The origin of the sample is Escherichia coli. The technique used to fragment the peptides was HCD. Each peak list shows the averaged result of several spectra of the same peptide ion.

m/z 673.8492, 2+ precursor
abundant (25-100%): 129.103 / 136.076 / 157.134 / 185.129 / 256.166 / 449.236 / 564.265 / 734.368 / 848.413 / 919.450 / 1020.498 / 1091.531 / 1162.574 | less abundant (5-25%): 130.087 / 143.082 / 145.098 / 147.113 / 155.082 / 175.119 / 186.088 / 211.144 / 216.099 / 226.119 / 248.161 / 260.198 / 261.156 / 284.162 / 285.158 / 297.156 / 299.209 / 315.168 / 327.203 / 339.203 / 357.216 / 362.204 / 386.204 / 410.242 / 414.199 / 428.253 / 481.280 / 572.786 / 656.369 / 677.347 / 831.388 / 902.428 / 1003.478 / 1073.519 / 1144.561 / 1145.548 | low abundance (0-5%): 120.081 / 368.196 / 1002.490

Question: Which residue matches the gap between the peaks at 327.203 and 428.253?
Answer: Gap: 101.050 | Match: threonine (T) | Residue mass: 101.048

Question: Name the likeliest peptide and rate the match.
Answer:
* ALAATANGIDSNTK (99%)

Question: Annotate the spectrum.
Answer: y1 +K at 147.113; y2 +T at 248.161; y3 +N at 362.204; y4 +S at 449.236; y5 +D at 564.265; y6 +I at 677.347; y7 +G at 734.368; y8 +N at 848.413; y9 +A at 919.450; y10 +T at 1020.498; y11 +A at 1091.531; y12 +A at 1162.574; b2 +AL at 185.129; b3 +A at 256.166; b4 +A at 327.203; b5 +T at 428.253; y1-H2O at 129.103; y1-NH3 at 130.087; y8-NH3 at 831.388; y9-NH3 at 902.428; y10-H2O at 1002.490; y10-NH3 at 1003.478; y11-H2O at 1073.519; y12-H2O at 1144.561; y12-NH3 at 1145.548; y12-H2O^2+ at 572.786; b5-H2O at 410.242; b6-H2O at 481.280; a2 at 157.134; a4 at 299.209; int AA at 143.082; int AN at 186.088; int NT at 216.099; int NGI at 285.158; int AATA at 315.168; int LAAT at 357.216

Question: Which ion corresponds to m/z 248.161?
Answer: The signal at m/z 248.161 corresponds to y2, namely the last 2 residues (TK), charge 1+.

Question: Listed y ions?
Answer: y1, y2, y3, y4, y5, y6, y7, y8, y9, y10, y11 and y12.

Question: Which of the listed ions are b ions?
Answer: b2, b3, b4 and b5.